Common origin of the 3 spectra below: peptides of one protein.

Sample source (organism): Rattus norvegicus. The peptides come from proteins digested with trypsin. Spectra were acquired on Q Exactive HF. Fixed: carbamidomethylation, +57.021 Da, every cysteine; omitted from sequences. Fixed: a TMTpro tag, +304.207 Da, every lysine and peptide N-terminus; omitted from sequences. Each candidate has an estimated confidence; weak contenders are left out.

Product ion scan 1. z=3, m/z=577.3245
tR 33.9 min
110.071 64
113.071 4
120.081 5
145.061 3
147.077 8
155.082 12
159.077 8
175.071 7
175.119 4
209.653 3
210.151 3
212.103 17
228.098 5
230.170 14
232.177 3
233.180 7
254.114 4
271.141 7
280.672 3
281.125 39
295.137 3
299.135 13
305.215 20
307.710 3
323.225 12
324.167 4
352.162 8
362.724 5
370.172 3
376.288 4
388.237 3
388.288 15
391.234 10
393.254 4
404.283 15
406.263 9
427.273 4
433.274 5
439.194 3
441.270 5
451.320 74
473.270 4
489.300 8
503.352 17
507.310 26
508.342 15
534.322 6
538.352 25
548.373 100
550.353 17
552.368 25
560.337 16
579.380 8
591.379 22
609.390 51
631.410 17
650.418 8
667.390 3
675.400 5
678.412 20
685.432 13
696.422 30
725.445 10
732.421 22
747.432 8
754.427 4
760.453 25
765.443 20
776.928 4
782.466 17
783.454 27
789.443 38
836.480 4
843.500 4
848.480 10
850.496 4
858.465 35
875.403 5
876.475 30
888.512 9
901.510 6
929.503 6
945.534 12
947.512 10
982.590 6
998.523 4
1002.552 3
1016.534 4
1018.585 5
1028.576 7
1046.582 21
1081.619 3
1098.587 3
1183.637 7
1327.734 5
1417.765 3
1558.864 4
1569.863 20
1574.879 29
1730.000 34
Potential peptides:
- TTAPGGSASSGTK 0.99
Annotation:
- y1, 451.320
- y3, 609.390
- b6, 789.443
- b7-H2O, 858.465
- b7, 876.475
- y4, 696.422
- y5, 783.454
- b2, 507.310
- y2, 552.368
- y3-H2O, 591.379
- b5, 732.421
- tag ion, 305.215
- y5-H2O, 765.443
- y4-H2O, 678.412
- PGG internal, 212.103
- a3, 550.353
- b3-H2O, 560.337
- PGGS internal, 299.135
- a7, 848.480
- b8, 947.512
- b1, 406.263
- b2-H2O, 489.300
- b8-H2O, 929.503
- b4, 675.400
- b9-H2O, 1016.534
- y6-H2O, 836.480
- PGGSA internal, 370.172

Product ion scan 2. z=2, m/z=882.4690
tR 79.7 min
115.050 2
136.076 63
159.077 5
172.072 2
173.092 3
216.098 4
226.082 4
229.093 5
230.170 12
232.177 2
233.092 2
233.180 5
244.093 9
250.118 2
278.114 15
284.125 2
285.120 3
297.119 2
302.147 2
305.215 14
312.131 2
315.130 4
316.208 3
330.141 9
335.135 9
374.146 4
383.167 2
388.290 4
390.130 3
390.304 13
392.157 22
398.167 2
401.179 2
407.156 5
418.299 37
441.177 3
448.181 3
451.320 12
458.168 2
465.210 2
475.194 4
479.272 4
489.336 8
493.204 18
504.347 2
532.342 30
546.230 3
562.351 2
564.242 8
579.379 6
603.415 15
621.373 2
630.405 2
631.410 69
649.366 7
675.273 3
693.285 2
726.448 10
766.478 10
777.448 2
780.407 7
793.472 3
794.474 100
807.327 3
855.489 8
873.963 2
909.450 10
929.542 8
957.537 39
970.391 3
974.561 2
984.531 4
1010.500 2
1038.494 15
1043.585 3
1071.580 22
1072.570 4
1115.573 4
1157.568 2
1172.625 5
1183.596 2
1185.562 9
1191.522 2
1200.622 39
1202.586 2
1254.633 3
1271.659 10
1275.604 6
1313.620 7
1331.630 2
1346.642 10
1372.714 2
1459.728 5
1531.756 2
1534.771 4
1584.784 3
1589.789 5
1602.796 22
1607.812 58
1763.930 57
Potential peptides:
- LACMEEFQK 0.99
Annotation:
- parent, 1763.930
- b1, 418.299
- b6, 1038.494
- tag ion, 305.215
- a1, 390.304
- y1, 451.320
- y8, 1346.642
- y3, 726.448
- b5, 909.450
- b7, 1185.562
- b2, 489.336
- y4, 855.489
- b8, 1313.620
- b3, 649.366
- b4, 780.407
- y7, 1275.604
- y2, 579.379
- y5, 984.531
- y6, 1115.573
- a3, 621.373
- y2-NH3, 562.351
- a7, 1157.568
- a6, 1010.500
- parent-NH3²⁺, 873.963

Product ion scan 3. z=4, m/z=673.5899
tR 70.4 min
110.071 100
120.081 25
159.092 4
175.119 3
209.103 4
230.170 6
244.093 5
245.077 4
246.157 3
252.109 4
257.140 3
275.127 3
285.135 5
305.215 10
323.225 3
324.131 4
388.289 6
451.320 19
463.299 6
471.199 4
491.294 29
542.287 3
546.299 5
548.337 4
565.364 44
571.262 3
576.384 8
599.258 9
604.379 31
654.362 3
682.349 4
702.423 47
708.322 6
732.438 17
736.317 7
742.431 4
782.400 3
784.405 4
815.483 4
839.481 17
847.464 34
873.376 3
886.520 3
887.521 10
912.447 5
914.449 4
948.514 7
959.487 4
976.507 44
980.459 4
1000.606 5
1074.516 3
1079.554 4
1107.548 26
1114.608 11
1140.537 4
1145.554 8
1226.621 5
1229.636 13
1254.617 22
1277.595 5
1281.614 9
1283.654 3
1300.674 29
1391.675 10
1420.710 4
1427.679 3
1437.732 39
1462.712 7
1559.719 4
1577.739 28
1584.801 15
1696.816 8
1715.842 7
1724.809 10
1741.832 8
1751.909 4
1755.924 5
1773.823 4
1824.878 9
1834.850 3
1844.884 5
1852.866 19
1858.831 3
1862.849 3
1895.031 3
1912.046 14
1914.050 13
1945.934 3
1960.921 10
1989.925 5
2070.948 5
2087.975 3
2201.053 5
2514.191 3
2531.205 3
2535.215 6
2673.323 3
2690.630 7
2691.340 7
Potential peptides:
- WLQDEMFHADFQHHNK 0.99
Annotation:
- imm. H, 110.071
- y3, 702.423
- b5, 976.507
- y2, 565.364
- y9, 1437.732
- b4, 847.464
- b2, 604.379
- y8, 1300.674
- b1, 491.294
- b10, 1577.739
- b6, 1107.548
- imm. F, 120.081
- b7, 1254.617
- b12, 1852.866
- y1, 451.320
- y4, 839.481
- b3, 732.438
- y10, 1584.801
- y7, 1229.636
- y6, 1114.608
- tag ion, 305.215
- b8, 1391.675
- b11, 1724.809
- a12, 1824.878
- a11, 1696.816
- a2, 576.384
- parent, 2691.340
- b9, 1462.712
- a5, 948.514
- y11, 1715.842
- a1, 463.299
- QD internal, 244.093
- b13, 1989.925
- y12, 1844.884
- y14-NH3, 2070.948
- y15, 2201.053
- a7, 1226.621
- FH internal, 285.135
- b10-H2O, 1559.719
- HAD internal, 324.131
- DE internal, 245.077
- a6, 1079.554
- y9-NH3, 1420.710
- FHAD internal, 471.199
- b5-NH3, 959.487
- y2-NH3, 548.337
- HA internal, 209.103
- imm. W, 159.092
- y13²⁺, 980.459
- HN internal, 252.109
- HH internal, 275.127
- FH-CO internal, 257.140
- b12-H2O, 1834.850
- y8-NH3, 1283.654
- y14, 2087.975

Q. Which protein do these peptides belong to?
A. Cytoskeleton-associated protein 5 (Ckap5, A0A8I6ALB1).